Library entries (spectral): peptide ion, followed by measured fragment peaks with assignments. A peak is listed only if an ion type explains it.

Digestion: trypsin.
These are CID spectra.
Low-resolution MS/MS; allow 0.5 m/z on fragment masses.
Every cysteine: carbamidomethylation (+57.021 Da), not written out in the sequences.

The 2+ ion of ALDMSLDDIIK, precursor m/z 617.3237
(299.96,39) = b3
(355.12,14) = y3-H2O
(488.16,22) = y4
(603.06,40) = y5
(608.45,100) = prec-H2O++
(716.28,43) = y6
(803.35,73) = y7
(804.35,33) = y7 13C
(934.35,19) = y8
(974.28,17) = b9
(1049.37,50) = y9
(1087.34,17) = b10
Reliability: very strong

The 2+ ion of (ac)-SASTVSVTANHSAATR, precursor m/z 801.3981
(371.04,41) = b4-H2O
(470.21,35) = b5-H2O
(505.17,30) = y5
(557.31,33) = b6-H2O
(642.19,25) = y6
(656.25,18) = b7-H2O
(756.17,47) = y7
(757.32,62) = b8-H2O
(758.14,36) = b8-H2O 13C
(827.33,35) = y8
(928.35,100) = y9
(929.38,50) = y9 13C
(1027.45,18) = y10
(1097.58,25) = b11
(1098.57,16) = b11 13C
(1114.47,54) = y11
(1115.41,48) = y11 13C
Reliability: very strong

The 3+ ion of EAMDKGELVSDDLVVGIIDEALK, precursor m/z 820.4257
(460.25,11) = y4
(575.21,32) = y5 or b5
(645.72,5) = b12++
(688.29,27) = y6
(689.29,14) = y6 13C
(702.47,24) = b13++
(742.89,10) = b14-H2O++
(751.91,65) = b14++
(792.44,18) = b15-H2O++
(801.46,100) = y7 or b15++
(829.92,4) = b16++
(858.36,77) = y8
(859.36,44) = y8 13C
(886.51,26) = b17++
(943.18,26) = y18++ or b18++
(957.37,34) = y9
(958.40,25) = y9 13C
(973.29,6) = b9
(974.49,4) = b9 13C
(1000.61,15) = b19++
(1100.53,19) = b21++
(1157.16,29) = b22++
Reliability: very strong

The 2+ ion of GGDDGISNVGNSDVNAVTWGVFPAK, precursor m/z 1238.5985
(462.16,31) = y4
(618.25,34) = y6
(798.21,40) = b9-NH3
(804.26,14) = y7
(815.21,16) = b9
(905.36,92) = y8
(906.34,46) = y8 13C
(1004.43,30) = y9
(1075.56,22) = y10
(1188.27,15) = b13
(1189.54,59) = y11
(1190.64,35) = y11 13C
(1201.11,15) = y24-H2O++
(1288.53,28) = y12
(1403.51,15) = y13
(1404.59,16) = y13 13C
(1490.59,29) = y14
(1491.62,14) = y14 13C
(1554.46,19) = b17-NH3
(1571.51,27) = b17
(1661.64,100) = y16
(1662.59,89) = y16 13C
(1760.73,19) = y17
(1858.58,13) = b19
(1874.77,13) = y18
Reliability: strong

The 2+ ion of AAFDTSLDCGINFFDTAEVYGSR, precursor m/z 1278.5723
(482.16,81) = y4
(581.18,47) = y5
(781.27,61) = y7
(782.30,34) = y7 13C
(821.26,40) = b8
(882.28,44) = y8
(997.28,81) = y9
(998.38,60) = y9 13C
(1076.62,62) = y19++
(1133.90,39) = y20++
(1144.57,100) = y10
(1145.52,36) = y10 13C
(1291.42,41) = y11
(1405.40,91) = y12
(1412.46,41) = b13
(1518.33,52) = y13
Reliability: very strong